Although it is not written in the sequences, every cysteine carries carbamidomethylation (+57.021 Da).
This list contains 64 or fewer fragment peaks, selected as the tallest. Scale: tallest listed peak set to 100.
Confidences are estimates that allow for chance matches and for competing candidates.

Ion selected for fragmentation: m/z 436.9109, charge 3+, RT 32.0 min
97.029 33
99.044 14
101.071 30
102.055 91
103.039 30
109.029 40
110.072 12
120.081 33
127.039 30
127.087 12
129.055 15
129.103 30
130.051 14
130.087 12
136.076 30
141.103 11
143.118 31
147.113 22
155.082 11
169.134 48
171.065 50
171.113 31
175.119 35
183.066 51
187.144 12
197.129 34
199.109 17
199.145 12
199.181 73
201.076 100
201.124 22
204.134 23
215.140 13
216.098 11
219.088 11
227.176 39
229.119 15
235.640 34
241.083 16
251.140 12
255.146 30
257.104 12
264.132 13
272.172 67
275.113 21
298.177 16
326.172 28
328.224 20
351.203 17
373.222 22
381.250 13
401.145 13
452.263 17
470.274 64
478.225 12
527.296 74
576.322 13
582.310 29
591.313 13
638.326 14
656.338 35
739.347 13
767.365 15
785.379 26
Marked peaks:
m/z 175.119: y1 +R
m/z 272.172: y2 +P
m/z 373.222: y3 +T
m/z 470.274: y4 +P
m/z 235.640: y4 2+
m/z 527.296: y5 +G
m/z 656.338: y6 +E
m/z 785.379: y7 +E
m/z 227.176: b2 +LL
m/z 328.224: b3 +T
m/z 255.146: y2-NH3
m/z 452.263: y4-H2O
m/z 638.326: y6-H2O
m/z 767.365: y7-H2O
m/z 199.181: a2
m/z 298.177: int(TPV)
m/z 326.172: int(PVE)
m/z 102.055: E immonium
Possible sequences: {"LLTPVEEGPTPR": "99%"}
Monoisotopic mass: 1307.7085 Da | Intensity explained: 40% | Cleavages seen: 9 of 11 | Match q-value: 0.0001 | Measured neutral mass: 1307.711 Da | Order not fixed by the main ion series: P4-V5

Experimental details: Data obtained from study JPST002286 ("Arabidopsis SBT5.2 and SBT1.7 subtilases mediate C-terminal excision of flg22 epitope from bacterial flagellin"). The sample: organism: Arabidopsis thaliana; strain: Columbia; material: submerged culture medium; genotype: wild type; medium: B5 liquid medium with 1% sucrose; extract: Lys-C/trypsin digest. Cleavage enzyme: trypsin. Which instrument and fragmentation? Q Exactive and HCD.